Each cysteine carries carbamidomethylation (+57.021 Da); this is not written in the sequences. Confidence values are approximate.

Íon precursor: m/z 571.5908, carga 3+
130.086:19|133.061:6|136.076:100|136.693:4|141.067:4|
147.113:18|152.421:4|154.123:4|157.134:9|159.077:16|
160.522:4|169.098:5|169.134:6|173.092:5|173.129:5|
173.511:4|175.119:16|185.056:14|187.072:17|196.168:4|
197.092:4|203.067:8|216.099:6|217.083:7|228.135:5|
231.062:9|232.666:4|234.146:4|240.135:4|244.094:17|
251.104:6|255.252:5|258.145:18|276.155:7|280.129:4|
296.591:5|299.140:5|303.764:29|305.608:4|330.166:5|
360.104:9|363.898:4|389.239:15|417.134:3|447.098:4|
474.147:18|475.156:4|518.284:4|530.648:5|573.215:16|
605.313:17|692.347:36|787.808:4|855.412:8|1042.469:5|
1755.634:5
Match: DN[Deamidated]ENVVGEYSSELEK
Conf.: confident, 98%
Theoretical neutral mass: 1711.7425 Da | Intensity explained: 65% | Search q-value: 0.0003 | Source protein: Fibrinogen beta chain (FGB, F6PH38) | Residues: 168-182 | Measured neutral mass: 1711.751 Da | Residues whose order the peaks leave open: D1-N2, V6-E8
Fragment annotation:
Imm-Y: 136.076
y6+: 692.347
y1-NH3+: 130.086
b4+: 474.147
y2-H2O+: 258.145
y1+: 147.113
internal GE: 187.072
internal EN: 244.094
y5+: 605.313
b5+: 573.215
internal GE-CO: 159.077
y3+: 389.239
b3+: 360.104
b2+: 231.062
y7+: 855.412
a2+: 203.067
y2+: 276.155
internal SE: 217.083
internal EN-CO: 216.099
internal YS: 251.104
internal SEL: 330.166
y4+: 518.284

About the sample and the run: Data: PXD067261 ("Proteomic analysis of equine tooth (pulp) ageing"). Derived from Equus caballus. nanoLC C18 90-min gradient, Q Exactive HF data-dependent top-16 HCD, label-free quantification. Sample conditions: material: dental pulp of cheek tooth; extract: guanidine hydrochloride extract. For digestion, trypsin was used. The data come from Q Exactive HF.